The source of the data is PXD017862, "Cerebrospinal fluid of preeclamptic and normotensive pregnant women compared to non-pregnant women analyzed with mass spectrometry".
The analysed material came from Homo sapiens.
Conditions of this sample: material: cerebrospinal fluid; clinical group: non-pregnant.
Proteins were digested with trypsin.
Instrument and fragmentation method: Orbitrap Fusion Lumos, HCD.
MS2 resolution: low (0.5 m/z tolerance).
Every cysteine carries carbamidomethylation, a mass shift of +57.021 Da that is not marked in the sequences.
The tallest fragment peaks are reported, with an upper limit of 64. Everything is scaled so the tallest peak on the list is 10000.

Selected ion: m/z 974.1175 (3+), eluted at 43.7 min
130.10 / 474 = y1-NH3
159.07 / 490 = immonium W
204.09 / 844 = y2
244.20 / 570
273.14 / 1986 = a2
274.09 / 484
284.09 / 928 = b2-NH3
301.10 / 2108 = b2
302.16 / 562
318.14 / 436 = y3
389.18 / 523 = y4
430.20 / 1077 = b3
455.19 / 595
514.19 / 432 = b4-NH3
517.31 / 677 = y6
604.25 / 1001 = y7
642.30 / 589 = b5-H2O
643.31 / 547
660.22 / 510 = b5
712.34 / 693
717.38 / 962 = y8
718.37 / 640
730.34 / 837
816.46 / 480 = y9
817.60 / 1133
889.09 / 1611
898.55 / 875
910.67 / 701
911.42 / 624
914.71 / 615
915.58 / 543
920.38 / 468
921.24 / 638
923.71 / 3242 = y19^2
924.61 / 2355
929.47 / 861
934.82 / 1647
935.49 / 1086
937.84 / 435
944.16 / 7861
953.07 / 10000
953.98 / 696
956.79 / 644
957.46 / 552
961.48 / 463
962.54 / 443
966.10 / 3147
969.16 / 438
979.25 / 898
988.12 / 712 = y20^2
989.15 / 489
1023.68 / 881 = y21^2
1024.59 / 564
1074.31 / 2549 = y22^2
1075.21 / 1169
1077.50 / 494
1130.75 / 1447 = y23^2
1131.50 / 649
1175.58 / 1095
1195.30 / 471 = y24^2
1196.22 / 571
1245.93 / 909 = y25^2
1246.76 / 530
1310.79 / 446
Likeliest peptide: NWETEITAQPDGGKTEN[Deamidated]CAVLSGAANGK at M+1
Confidence: leaning, 75%
Alternatives: NWETEITAQ[Deamidated]PDGGKTENCAVLSGAANGK at M+1 (doubtful, 10%)
Source protein: Tetranectin (CLEC3B, P05452)
Protein positions: 156-183
Protein's organism: Homo sapiens
Measured neutral mass: 2919.331 Da (M+1 peak)